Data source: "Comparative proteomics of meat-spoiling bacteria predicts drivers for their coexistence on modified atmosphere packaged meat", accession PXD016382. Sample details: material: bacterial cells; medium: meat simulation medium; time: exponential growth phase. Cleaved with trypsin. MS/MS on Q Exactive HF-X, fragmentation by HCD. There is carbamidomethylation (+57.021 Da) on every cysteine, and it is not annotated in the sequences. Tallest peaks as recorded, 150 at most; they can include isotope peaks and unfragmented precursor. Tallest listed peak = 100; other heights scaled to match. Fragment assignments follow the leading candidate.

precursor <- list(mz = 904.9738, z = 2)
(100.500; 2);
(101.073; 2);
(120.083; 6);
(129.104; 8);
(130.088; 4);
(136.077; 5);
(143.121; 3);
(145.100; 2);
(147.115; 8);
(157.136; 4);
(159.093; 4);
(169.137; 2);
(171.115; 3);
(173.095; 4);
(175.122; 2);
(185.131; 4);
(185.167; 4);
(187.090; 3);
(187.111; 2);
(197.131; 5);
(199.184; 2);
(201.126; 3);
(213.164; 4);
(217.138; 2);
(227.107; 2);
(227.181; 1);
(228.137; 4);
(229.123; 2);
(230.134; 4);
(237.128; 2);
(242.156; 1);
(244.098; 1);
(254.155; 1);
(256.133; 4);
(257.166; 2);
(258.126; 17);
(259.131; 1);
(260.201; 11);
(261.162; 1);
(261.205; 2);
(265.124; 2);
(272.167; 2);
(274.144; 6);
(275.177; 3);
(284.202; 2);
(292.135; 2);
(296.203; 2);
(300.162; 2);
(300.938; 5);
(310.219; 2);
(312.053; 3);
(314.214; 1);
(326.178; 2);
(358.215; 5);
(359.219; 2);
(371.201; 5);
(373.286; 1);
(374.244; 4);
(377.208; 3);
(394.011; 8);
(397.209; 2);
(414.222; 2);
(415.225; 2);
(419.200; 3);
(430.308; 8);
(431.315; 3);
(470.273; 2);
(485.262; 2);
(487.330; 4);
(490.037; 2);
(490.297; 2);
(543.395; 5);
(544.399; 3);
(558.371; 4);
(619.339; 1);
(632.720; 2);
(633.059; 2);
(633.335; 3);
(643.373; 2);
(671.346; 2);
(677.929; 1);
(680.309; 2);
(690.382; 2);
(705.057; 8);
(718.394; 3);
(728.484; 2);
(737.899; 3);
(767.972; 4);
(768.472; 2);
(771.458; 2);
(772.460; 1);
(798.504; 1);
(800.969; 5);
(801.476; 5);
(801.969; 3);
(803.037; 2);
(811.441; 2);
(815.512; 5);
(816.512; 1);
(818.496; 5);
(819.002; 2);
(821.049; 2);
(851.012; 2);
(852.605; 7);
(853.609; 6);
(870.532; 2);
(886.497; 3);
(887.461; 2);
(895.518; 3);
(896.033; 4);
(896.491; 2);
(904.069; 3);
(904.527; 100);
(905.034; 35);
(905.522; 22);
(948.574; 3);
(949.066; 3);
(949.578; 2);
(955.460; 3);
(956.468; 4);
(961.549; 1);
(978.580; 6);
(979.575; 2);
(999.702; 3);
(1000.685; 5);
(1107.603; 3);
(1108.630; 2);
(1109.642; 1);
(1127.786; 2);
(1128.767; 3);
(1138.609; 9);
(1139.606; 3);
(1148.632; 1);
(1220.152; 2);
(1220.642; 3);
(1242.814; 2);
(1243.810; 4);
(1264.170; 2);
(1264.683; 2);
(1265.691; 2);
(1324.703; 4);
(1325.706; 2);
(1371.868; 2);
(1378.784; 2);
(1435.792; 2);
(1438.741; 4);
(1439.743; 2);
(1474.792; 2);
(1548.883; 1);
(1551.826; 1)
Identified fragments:
101.073 immonium Q
129.104 y1-H2O+
130.088 y1-NH3+
136.077 immonium Y
147.115 y1+
159.093 immonium W
230.134 a2+
242.156 internal-GIA
257.166 y2-H2O+
258.126 b2+
259.131 b2+ isotope
275.177 y2+
284.202 internal-ALV
374.244 y3+
414.222 internal-WLN
485.262 b4+
487.330 y4+
558.371 y5+
671.346 b5+
728.484 y7+
815.512 y8+
816.512 y8+ isotope
961.549 y9-NH3+
978.580 y9+
979.575 y9+ isotope
1138.609 y10+
1139.606 y10+ isotope
1324.703 y11+
1325.706 y11+ isotope
1438.741 y12+
1439.743 y12+ isotope
1551.826 y13+
Possible identities: {"AWLNWCYSGIALVQK": "confident"}
Modified residues: only the fixed ones
Formula: C85H125N21O21S
Monoisotopic mass: 1807.9080 Da
Precursor mass error: +13.9 ppm
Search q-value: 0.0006
Observed mass: 1807.933 Da